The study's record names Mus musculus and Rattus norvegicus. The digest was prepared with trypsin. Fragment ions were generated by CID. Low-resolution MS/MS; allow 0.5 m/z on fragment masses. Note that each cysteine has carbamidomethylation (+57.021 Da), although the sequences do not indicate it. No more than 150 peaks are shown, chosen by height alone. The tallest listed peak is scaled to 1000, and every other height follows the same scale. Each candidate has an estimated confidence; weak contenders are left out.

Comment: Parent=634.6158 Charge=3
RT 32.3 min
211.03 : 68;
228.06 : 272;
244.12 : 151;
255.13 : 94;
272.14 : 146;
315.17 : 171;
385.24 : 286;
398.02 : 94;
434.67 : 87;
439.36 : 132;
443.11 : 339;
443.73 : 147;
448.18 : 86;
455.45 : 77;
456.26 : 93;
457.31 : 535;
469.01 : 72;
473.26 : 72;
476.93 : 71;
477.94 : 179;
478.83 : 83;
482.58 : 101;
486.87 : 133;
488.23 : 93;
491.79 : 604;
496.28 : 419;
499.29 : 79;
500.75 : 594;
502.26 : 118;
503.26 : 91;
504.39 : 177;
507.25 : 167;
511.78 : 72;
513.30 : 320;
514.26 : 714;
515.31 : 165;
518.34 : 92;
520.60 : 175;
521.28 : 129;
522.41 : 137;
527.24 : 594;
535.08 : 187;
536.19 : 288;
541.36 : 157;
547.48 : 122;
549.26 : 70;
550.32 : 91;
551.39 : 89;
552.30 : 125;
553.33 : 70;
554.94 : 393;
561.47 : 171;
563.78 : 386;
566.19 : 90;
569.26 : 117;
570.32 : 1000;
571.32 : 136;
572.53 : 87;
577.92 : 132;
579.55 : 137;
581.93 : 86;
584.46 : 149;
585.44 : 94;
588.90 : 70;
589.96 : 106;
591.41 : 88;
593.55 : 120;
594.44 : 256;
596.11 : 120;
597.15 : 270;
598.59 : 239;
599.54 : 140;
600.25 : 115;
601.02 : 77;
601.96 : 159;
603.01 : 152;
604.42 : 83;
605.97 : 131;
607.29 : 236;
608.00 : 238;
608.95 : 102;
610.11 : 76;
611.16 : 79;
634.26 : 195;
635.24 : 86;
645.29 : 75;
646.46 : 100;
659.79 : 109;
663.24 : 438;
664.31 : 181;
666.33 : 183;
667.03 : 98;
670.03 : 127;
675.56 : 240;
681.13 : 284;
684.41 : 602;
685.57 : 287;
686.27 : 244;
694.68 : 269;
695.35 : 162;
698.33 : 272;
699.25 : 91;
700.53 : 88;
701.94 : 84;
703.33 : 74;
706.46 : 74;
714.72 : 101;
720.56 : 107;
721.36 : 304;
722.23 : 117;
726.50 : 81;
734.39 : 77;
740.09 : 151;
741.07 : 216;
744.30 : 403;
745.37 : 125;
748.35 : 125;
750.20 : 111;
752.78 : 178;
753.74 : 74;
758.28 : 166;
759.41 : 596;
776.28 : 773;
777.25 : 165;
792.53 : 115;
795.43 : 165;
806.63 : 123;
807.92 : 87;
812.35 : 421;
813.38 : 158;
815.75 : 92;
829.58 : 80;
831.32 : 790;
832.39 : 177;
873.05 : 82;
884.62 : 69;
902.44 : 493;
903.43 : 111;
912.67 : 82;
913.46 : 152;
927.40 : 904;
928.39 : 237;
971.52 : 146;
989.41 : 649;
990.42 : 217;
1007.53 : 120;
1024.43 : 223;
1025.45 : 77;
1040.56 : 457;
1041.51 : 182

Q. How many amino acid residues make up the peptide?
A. 18 residues.

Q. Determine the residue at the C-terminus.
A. The residue is arginine (R).

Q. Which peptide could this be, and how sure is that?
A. (pyro)-QGGGDHQIHSASDDEIPR [0.99]

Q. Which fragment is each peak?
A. y2 272.14; y3 385.24; y4 514.26; y6 744.30; y7 831.32; y8 902.44; y9 989.41; y10(2+) 563.78; y12(2+) 684.41; y13(2+) 752.78; b5 398.02; b6 535.08; b7 663.24; b8 776.28; b9(2+) 457.31; b10(2+) 500.75; b11(2+) 536.19; b15(2+) 759.41; b7-H2O 645.29; b8-H2O 758.28; b10-H2O(2+) 491.79; b11-H2O(2+) 527.24; y4 isotope 515.31; b7 isotope 664.31; y6 isotope 745.37; b8 isotope 777.25; y7 isotope 832.39; y8 isotope 903.43; y9 isotope 990.42